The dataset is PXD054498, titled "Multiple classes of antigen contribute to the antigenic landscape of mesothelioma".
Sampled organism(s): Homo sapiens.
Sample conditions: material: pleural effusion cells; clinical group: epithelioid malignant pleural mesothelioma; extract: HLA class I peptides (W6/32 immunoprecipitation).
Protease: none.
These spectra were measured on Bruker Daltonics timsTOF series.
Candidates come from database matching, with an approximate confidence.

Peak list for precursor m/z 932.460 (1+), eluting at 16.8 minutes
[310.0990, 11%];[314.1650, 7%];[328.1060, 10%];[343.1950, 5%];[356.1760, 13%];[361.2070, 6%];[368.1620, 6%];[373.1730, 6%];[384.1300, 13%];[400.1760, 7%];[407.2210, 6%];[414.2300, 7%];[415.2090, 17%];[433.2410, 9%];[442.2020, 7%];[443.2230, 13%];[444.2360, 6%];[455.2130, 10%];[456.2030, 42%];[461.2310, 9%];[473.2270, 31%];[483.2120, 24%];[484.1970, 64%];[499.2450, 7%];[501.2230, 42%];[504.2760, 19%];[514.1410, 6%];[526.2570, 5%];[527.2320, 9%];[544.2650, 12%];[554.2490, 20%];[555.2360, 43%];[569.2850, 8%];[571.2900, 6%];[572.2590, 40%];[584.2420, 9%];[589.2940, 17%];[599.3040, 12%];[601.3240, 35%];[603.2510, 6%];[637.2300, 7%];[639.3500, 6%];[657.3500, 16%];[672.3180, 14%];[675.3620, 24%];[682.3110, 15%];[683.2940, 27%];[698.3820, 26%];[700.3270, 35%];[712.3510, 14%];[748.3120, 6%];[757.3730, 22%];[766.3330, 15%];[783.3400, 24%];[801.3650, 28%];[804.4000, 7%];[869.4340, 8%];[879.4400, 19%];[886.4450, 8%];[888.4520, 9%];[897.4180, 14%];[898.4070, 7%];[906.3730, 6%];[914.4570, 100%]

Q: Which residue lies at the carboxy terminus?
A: That is leucine or isoleucine (L/I).

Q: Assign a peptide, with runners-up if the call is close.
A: QESGVAQTL, probability 98%

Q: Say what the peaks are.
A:
y3-H2O 343.1950
y3 361.2070
int. ESGV 373.1730
y4-H2O 414.2300
y4-NH3 415.2090
a5 473.2270
b5-H2O 483.2120
b5-NH3 484.1970
b5 501.2230
a6 544.2650
b6-H2O 554.2490
b6-NH3 555.2360
y6-NH3 571.2900
b6 572.2590
y7-H2O 657.3500
a7 672.3180
y7 675.3620
b7-H2O 682.3110
b7-NH3 683.2940
b7 700.3270
b8-H2O 783.3400
b8 801.3650
y8 804.4000
p-H2O 914.4570

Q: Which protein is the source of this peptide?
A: Rho GTPase-activating protein 18 (ARHGAP18, Q8N392), residues 611 to 619.

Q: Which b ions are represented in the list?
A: b5, b6, b7 and b8.

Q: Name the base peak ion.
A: m/z 914.4570, ion p-H2O, the whole peptide after loss of water.

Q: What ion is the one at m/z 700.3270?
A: The peak at m/z 700.3270 is the ion b7, which here means the first 7 residues (QESGVAQ), charge 1+.